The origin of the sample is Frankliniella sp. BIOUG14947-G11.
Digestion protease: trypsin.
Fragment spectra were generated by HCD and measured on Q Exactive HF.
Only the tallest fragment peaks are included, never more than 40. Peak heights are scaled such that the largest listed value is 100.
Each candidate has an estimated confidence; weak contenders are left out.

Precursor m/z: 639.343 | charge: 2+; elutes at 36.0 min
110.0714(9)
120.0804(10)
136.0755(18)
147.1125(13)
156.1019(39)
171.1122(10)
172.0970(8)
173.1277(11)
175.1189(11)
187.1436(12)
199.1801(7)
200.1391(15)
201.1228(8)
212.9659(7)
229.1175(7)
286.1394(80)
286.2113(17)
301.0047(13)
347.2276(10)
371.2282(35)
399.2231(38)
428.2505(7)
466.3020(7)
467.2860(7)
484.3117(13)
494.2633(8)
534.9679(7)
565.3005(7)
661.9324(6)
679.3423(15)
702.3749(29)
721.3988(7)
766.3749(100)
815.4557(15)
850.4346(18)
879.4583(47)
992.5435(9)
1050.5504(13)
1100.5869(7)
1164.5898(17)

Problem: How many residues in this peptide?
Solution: Residues: 11.

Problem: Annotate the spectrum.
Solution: y1 147.11 | b2 171.11 | int. IS-CO 173.13 | int. IS 201.12 | int. DL 229.12 | b3 286.14 | y2 347.23 | a4 371.23 | b4 399.22 | int. LISN 428.25 | y3 494.26 | y4 565.30 | y5 679.34 | y6-CH4SO 702.37 | y6 766.37 | y7-CH4SO 815.46 | y7 879.46 | y8 992.54 | y10-CH4SO 1100.59 | y10 1164.59

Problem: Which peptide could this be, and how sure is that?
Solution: IGDLISNAM[Oxidation]K[Lactyl]K (90%)

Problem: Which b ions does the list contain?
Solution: b2, b3 and b4.

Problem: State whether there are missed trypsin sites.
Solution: Zero missed sites.

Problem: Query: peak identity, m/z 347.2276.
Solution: Peak m/z 347.2276 -> y2: the last 2 residues (KK), charge 1+.